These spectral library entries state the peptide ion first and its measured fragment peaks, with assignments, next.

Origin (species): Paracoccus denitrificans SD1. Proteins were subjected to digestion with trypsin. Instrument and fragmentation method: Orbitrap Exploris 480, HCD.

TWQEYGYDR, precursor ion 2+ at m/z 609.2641
- 84.045   112 "Imm-E-H2O"
- 85.040   53
- 97.364   21
- 101.071   234 "Imm-Q"
- 103.378   45
- 129.066   336
- 130.065   86
- 132.081   238
- 136.076   132 "Imm-Y"
- 143.082   20
- 159.091   130 "Imm-W"
- 170.060   99
- 175.119   287 "y1"
- 187.087   275
- 216.114   17
- 230.113   45 "int QE-CO"
- 243.112   22
- 258.108   84 "int QE"
- 260.139   1000 "a2"
- 270.123   40 "b2-H2O"
- 273.120   34 "y2-NH3"
- 288.134   507 "b2"
- 290.146   49 "y2"
- 298.118   38
- 315.145   46 "int WQ"
- 337.152   19 "y5 2+"
- 404.144   33
- 416.190   42 "b3"
- 453.209   48 "y3"
- 456.696   161 "y7-H2O 2+"
- 461.169   19
- 510.231   269 "y4"
- 541.712   44
- 545.234   21 "b4"
- 673.294   412 "y5"
- 784.321   35 "y6-H2O"
- 802.336   487 "y6"
- 912.384   117 "y7-H2O"
- 913.369   318 "y7-NH3"
- 930.394   876 "y7"
Assignment confidence: secure, 99%

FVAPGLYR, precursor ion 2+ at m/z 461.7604
- 69.066   36
- 70.066   355 "Imm-P"
- 72.082   288 "Imm-V"
- 73.047   57
- 84.045   37
- 84.081   39
- 86.097   252 "Imm-L/I"
- 91.058   78
- 110.072   49
- 120.081   885 "Imm-F"
- 129.103   42
- 136.076   112 "Imm-Y"
- 141.102   47 "int AP-CO"
- 143.118   57
- 147.113   49
- 149.045   46
- 167.055   71
- 169.097   38 "int AP"
- 175.119   111 "y1"
- 201.087   55
- 219.149   1000 "a2"
- 233.164   81
- 247.144   582 "b2"
- 261.159   85
- 303.174   525 "y5 2+"
- 318.181   64 "b3"
- 338.692   52 "y6 2+"
- 341.019   61
- 359.028   580
- 377.707   38
- 378.208   41
- 429.088   290
- 508.289   156 "y4"
- 563.294   95
- 588.316   37 "y5-NH3"
- 605.340   645 "y5"
- 657.353   42
- 658.366   47
- 676.377   710 "y6"
- 775.444   54 "y7"
Assignment confidence: secure, 99%

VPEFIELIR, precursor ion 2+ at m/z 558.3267
- 81.186   42
- 84.081   52
- 86.097   565 "Imm-L/I"
- 97.362   89
- 97.367   40
- 102.056   87 "Imm-E"
- 110.072   144
- 120.081   273 "Imm-F"
- 129.102   82
- 136.076   57
- 145.977   35
- 155.443   37
- 169.134   231 "a2"
- 175.119   182 "y1"
- 197.129   240 "b2"
- 199.107   401 "int PE-CO"
- 227.102   726 "int PE"
- 234.784   38
- 261.159   50 "int FI"
- 326.171   68 "b3"
- 374.170   256 "int PEF"
- 401.285   82 "y3"
- 487.256   53 "int PEFI"
- 499.787   50 "y8-H2O 2+"
- 508.793   978 "y8 2+"
- 530.328   337 "y4"
- 643.412   442 "y5"
- 644.425   42
- 670.385   42
- 708.166   42
- 790.481   1000 "y6"
- 919.522   785 "y7"
- 1016.586   402 "y8"
- 1017.561   165
- 1094.522   60
Assignment confidence: secure, 99%